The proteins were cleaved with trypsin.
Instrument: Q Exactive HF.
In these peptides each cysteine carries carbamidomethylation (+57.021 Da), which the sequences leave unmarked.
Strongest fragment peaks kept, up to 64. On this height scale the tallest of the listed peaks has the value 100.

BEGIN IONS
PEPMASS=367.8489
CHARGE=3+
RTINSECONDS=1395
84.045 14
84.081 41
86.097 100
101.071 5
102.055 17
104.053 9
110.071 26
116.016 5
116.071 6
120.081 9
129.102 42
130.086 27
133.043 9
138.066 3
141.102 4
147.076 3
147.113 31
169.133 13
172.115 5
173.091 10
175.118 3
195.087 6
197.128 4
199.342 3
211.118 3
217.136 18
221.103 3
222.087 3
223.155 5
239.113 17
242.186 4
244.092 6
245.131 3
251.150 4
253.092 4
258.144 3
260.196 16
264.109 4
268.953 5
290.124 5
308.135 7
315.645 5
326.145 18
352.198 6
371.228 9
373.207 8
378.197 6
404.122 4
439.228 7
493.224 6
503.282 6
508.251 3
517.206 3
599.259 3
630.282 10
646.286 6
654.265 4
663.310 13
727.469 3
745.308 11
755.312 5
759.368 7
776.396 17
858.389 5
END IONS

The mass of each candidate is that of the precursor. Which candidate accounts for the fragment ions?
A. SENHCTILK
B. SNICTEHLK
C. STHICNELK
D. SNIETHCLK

Which one? C, STHICNELK. In terms of matched b and y ions, the counts are 2 for A, 2 for B, 8 for C and 2 for D.

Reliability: 0.99
Fragment ions: 84.045: immonium E-H2O; 84.081: immonium K-NH3; 86.097: immonium L/I; 102.055: immonium E; 110.071: immonium H; 129.102: y1-H2O; 130.086: y1-NH3; 133.043: immonium C(cam); 147.113: y1; 211.118: int. TH-CO; 221.103: int. TH-H2O; 223.155: int. HI-CO; 239.113: int. TH; 242.186: y2-H2O; 244.092: int. NE; 251.150: int. HI; 260.196: y2; 308.135: b3-H2O; 326.145: b3; 352.198: int. THI; 371.228: y3-H2O; 404.122: int. CNE; 439.228: b4; 503.282: y4; 517.206: int. ICNE; 599.259: b5; 646.286: y5-NH3; 663.310: y5; 759.368: y6-NH3; 776.396: y6